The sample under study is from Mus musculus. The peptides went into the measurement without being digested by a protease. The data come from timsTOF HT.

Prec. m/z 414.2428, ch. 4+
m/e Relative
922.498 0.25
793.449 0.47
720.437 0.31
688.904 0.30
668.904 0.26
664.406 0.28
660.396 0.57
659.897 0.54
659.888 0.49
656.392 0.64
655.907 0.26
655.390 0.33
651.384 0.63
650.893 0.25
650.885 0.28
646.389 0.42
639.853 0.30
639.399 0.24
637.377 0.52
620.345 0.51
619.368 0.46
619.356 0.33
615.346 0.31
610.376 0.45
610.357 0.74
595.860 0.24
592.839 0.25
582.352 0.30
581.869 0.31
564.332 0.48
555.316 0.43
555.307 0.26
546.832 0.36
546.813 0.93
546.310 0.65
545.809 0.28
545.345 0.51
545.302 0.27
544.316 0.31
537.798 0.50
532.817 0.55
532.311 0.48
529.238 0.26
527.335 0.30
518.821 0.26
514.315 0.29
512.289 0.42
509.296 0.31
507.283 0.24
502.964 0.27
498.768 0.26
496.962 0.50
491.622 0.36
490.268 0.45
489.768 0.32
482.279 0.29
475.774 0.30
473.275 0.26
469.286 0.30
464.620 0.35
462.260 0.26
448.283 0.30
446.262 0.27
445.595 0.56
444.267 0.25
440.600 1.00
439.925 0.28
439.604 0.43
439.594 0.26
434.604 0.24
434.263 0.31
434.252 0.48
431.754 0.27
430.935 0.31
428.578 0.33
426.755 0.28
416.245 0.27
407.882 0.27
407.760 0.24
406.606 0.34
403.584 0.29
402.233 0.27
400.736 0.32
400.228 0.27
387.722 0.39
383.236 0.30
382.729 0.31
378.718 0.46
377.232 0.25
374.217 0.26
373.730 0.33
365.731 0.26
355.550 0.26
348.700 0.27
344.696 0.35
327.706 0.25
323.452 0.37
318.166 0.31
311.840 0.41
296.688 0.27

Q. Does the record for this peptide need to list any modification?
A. No.

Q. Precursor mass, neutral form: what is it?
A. 1652.942 Da, obtained as 4 × (m/z − 1.00728).

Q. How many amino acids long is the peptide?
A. A total of 14 residues.

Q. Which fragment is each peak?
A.
610.357 b(10)-H2O^2
546.310 b(9)-H2O^2
637.377 b(5)-H2O
659.888 b(11)-H2O^2
564.332 y(10)^2
490.268 b(8)-NH3^2
555.316 b(9)^2
387.722 b(6)-H2O^2
619.356 b(10)^2
655.390 b(5)
489.768 b(8)-H2O^2
318.166 y(3)
431.754 y(8)^2
446.262 b(11)^3
498.768 b(8)^2
668.904 b(11)^2
922.498 b(7)-NH3

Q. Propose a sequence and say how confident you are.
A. EQLRKHFGIKVPTT
Match probability: 0.99
Alternative assignments: none in contention

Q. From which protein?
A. Mitochondrial dicarboxylate carrier (Slc25a10, Q9QZD8), residues 274 to 287.

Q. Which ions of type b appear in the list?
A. b5, b8, b9, b10 and b11.

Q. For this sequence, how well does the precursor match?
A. Calculated m/z 414.2413 implies an error of +3.5 ppm.

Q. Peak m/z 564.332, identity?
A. The ion y(10)^2 accounts for m/z 564.332: the last 10 residues (KHFGIKVPTT), charge 2+.